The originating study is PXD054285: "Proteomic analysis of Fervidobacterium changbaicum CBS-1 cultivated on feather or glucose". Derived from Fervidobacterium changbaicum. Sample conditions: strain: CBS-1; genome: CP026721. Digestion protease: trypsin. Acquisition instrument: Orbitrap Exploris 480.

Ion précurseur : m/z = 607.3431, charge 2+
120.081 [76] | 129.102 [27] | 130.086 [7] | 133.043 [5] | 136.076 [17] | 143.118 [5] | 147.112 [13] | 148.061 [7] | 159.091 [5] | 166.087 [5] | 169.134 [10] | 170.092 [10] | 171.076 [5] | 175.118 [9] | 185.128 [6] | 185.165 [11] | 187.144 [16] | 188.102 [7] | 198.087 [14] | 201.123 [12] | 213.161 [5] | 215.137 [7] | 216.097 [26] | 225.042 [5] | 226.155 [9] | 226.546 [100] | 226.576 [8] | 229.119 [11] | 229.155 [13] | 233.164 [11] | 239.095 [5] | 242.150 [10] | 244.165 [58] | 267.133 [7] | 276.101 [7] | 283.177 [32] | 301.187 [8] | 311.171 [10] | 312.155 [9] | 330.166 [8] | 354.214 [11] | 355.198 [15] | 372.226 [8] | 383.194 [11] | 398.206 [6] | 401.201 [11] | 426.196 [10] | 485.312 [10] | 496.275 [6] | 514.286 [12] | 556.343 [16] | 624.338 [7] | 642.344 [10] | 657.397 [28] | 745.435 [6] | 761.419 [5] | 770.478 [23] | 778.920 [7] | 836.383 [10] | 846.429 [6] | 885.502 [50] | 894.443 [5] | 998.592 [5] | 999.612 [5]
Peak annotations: y1-H2O 129.102, y1-NH3 130.086, y1 147.112, a3 188.102, b3-H2O 198.087, b3 216.097, y2-H2O 226.155, y2 244.165, b4-H2O 311.171, internal-TID-H2O 312.155, internal-TID 330.166, y3-H2O 354.214, y3-NH3 355.198, y3 372.226, internal-DLTA 401.201, b5-H2O 426.196, y4 485.312, y5 556.343, y6 657.397, y7 770.478, y8 885.502, y9 998.592
Match: GGTIDLTALQPK
Est. probability: 99%
Modified residues: none
Chemical formula: C53H92N14O18
Error: +0.2 ppm
Bond coverage: 9 of 11
Organism: Fervidobacterium changbaicum
Measured neutral mass: 1212.672 Da
Residues the ladder does not order: G1-T3